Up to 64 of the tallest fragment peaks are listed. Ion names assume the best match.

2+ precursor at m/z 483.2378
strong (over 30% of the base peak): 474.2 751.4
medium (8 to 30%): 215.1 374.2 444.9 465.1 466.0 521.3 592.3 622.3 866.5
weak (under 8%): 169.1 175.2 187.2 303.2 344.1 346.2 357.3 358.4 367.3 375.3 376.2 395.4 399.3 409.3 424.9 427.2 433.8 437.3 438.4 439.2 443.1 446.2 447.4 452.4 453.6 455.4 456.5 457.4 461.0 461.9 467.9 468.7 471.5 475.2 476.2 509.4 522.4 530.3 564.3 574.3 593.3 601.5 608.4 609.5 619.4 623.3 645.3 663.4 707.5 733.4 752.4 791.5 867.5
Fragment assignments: y1 +R (175.2), y2 +Q (303.2), y3 +A (374.2), y4 +F (521.3), y5 +T (622.3), y6 +E (751.4), y6²⁺ (376.2), y7 +D (866.5), b2 +VD (215.1), b3 +E (344.1), b5 +TF (592.3), b6 +A (663.4), b7 +Q (791.5), y6-H2O (733.4), b4-H2O (427.2), b5-H2O (574.3), b6-H2O (645.3), a2 (187.2), precursor-H2O²⁺ (474.2), y3 13C (375.3), y4 13C (522.4), b5 13C (593.3), y5 13C (623.3), y6 13C (752.4), y7 13C (867.5)
Proposed peptide: VDETFAQR 99%
Modified residues: none; Precursor mass error: -0.4 ppm; Explained intensity: 66%; Order taken from the database: none

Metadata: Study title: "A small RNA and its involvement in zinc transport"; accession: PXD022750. Material from Haloferax volcanii was analysed. The sample: strain: H66; genotype: wild type; material: cells; extract: cytosolic fraction; medium: Hv-Ca medium with uracil; time: exponential phase (OD650 0.6-0.74). The enzyme used for digestion was trypsin. Tandem mass spectra were obtained on LTQ Orbitrap Velos by means of CID fragmentation. MS2 resolution: low (0.5 m/z tolerance).